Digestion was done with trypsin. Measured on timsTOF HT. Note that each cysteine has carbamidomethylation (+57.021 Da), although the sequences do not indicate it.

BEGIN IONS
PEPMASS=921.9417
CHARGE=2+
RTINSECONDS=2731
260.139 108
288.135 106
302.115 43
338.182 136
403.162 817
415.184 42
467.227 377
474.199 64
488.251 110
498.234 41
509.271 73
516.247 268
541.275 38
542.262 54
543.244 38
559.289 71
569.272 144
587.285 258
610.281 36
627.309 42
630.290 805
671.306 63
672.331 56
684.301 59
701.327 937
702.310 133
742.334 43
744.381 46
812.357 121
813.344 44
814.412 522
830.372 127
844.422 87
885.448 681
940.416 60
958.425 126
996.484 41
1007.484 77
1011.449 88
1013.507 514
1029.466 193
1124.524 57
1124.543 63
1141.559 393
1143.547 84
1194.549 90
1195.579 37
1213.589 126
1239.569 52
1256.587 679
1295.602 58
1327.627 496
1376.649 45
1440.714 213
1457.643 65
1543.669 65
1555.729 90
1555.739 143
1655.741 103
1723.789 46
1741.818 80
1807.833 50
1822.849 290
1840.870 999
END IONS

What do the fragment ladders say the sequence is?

The precursor at m/z 921.9417, charge 2+, has a neutral mass of 1841.869 Da.

y ions: C-terminus first, starting mass water plus a proton (19.018):
y2 338.182: +319.164 = a mass that would fit R + Y
y3 467.227: +129.045 = E
y4 630.290: +163.063 = Y
y5 701.327: +71.037 = A
y6 814.412: +113.085 = L/I
y7 885.448: +71.036 = A
y8 1013.507: +128.059 = Q
y9 1141.559: +128.052 = Q
y10 1256.587: +115.028 = D
y11 1327.627: +71.040 = A
y12 1440.714: +113.087 = L/I
y13 1555.739: +115.025 = D
y14 1741.818: +186.079 = W
MH+ - last y ion: 101.06 = T

For the b series, read from the N-terminus and start from a proton (1.007):
b2 288.135: +287.128 = a mass that would fit M + R, or T + W
b3 403.162: +115.027 = D
b4 516.247: +113.085 = L/I
b5 587.285: +71.038 = A
b6 702.310: +115.025 = D
b7 830.372: +128.062 = Q
b8 958.425: +128.053 = Q
b9 1029.466: +71.041 = A
b11 1213.589: +184.123 = a mass that would fit A + L/I
b12 1376.649: +163.060 = Y
From: last b ion; to: whole peptide (MH+ - H2O); difference: 448.22 = unidentified residues

Together the steps give TWDLADQQALAYE{319.164}, with each open stretch written as its mass. Read L as L or I.

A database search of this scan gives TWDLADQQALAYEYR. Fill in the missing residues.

319.164: YR, 319.164 by calculation
Peptide mass: 1841.858 Da (calculated).

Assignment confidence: very high, 99%
Peak annotations:
260.14  a2
288.14  b2
302.12  internal WD
338.18  y2
403.16  b3
415.18  internal DLAD
467.23  y3
488.25  a4
498.23  b4-H2O
516.25  b4
559.29  a5
569.27  b5-H2O
587.29  b5
630.29  y4
684.30  b6-H2O
701.33  y5
702.31  b6
812.36  b7-H2O
813.34  b7-NH3
814.41  y6
830.37  b7
885.45  y7
940.42  b8-H2O
958.43  b8
996.48  y8-NH3
1011.45  b9-H2O
1013.51  y8
1029.47  b9
1124.54  b10-H2O
1141.56  y9
1195.58  b11-H2O
1213.59  b11
1239.57  y10-NH3
1256.59  y10
1327.63  y11
1376.65  b12
1440.71  y12
1555.74  y13
1741.82  y14